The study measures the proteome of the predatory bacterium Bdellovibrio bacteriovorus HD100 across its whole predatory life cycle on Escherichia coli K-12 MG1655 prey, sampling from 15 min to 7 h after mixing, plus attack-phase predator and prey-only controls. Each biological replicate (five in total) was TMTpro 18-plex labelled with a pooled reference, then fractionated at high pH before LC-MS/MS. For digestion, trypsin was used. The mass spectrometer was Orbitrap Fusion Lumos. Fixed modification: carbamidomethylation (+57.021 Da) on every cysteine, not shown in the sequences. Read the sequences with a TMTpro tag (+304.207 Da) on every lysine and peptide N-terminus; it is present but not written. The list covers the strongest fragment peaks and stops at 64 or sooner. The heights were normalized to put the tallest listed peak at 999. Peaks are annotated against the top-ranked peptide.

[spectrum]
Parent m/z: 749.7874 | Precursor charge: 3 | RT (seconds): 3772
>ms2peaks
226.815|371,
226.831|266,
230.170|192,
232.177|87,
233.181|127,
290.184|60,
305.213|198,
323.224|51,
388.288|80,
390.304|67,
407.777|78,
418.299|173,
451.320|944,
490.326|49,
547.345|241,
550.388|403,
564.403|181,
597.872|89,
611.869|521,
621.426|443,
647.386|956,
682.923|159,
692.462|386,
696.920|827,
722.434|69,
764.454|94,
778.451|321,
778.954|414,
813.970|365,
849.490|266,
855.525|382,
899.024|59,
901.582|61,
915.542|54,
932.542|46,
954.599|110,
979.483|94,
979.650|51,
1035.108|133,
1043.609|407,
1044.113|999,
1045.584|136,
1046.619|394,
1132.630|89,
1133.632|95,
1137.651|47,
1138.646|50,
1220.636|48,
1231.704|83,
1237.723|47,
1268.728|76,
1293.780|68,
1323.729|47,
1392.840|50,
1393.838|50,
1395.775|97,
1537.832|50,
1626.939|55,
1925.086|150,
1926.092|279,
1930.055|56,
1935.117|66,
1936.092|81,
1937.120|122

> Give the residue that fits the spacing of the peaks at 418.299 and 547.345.
It works out to 129.046, which fits glutamate (E) (residue mass 129.043).

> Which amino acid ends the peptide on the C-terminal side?
Lysine, K.

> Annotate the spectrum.
451.320	y_1
550.388	y_2
621.426	y_3
692.462	y_4
855.525	y_5
954.599	y_6
1268.728	y_9
915.542	y_11²⁺
418.299	b_1
547.345	b_2
979.650	b_3
490.326	b_3²⁺
611.869	b_5²⁺
1293.780	b_6
647.386	b_6²⁺
1392.840	b_7
696.920	b_7²⁺
778.451	b_8²⁺
1626.939	b_9
813.970	b_9²⁺
849.490	b_10²⁺
899.024	b_11²⁺
1137.651	y_8-NH3
390.304	a_1
305.213	whole tag
778.954	b_8²⁺ M+1
1138.646	y_8-NH3 M+1
1393.838	b_7 M+1

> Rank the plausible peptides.
LEKNEAVYAAVK (0.99)

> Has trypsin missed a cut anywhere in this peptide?
1 missed, following K3.

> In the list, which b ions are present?
b1, b2, b3, b5, b6, b7, b8, b9, b10 and b11.